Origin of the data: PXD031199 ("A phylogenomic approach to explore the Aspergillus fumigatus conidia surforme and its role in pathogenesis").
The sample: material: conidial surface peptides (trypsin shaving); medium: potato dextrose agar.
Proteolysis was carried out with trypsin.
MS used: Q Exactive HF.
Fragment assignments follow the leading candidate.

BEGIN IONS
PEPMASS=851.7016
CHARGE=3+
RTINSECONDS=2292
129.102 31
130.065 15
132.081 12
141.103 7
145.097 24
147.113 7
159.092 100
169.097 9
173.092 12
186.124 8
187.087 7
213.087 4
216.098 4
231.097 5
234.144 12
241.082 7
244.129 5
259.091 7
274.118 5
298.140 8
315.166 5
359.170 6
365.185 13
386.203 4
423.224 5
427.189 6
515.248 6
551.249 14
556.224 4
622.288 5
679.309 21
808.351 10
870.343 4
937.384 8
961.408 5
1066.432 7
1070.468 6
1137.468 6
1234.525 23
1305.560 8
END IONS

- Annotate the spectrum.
  y1+ +K at 147.113 | y2+ +S at 234.144 | y3+ +M at 365.185 | y5+ +GE at 551.249 | y6+ +A at 622.288 | y7+ +G at 679.309 | y8+ +E at 808.351 | y9+ +E at 937.384 | y10+ +E at 1066.432 | y11+ +A at 1137.468 | y12+ +P at 1234.525 | y13+ +A at 1305.560 | b2+ +TA at 173.092 | b3+ +W at 359.170 | y1-H2O+ at 129.102 | a2+ at 145.097 | internal AP-CO at 141.103 | internal AP at 169.097 | internal GK at 186.124 | internal TE-H2O at 213.087 | internal TE at 231.097 | internal EE-H2O at 241.082 | internal EE at 259.091 | internal WS at 274.118 | internal EAP at 298.140 | internal EGK at 315.166 | internal GKEA at 386.203 | internal PAEEE at 556.224 | immonium W at 159.092

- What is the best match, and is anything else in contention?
  TAWSTEEEGKEAPAEEEGAGEMSK
Estimated probability: 99%
Alternatives: none close

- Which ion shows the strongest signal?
  Peak m/z 159.092 -> immonium W: the immonium ion of tryptophan.

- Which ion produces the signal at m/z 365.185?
  Peak m/z 365.185 -> y3+: the last 3 residues (MSK), charge 1+.